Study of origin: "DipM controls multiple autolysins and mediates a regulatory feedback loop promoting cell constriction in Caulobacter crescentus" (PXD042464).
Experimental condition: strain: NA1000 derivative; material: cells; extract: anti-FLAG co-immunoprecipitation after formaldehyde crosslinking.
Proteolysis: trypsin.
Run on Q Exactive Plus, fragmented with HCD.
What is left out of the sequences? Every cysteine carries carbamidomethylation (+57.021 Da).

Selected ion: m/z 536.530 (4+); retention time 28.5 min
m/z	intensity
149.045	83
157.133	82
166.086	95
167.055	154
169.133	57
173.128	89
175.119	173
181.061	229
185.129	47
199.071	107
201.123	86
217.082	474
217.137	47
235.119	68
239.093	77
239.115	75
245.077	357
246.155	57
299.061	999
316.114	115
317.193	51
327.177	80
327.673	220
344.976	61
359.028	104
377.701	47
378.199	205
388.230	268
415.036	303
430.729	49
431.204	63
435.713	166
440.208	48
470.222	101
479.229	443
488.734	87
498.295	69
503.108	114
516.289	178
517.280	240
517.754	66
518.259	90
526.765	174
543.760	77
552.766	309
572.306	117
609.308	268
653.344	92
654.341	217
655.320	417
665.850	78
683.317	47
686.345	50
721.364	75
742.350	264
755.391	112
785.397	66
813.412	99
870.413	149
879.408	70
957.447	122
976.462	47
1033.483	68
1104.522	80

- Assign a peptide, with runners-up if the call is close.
  #1 DEALKQQIIAGPHSPGYYR (almost certain)

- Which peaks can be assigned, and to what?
  217.082,a2
655.320,y5
245.077,b2
552.766,y10^2
609.308,y11^2
742.350,y6
175.119,y1
572.306,y15^3
316.114,b3
813.412,b7
488.734,y8^2
1104.522,y10
665.850,y12^2
543.760,y10-18^2
721.364,y13-17^2
879.408,y7
1033.483,y9
785.397,y14-17^2
431.204,y7-18^2
440.208,y7^2
976.462,y8

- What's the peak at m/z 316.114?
  At m/z 316.114 the ion is b3, which denotes the first 3 residues (DEA), charge 1+.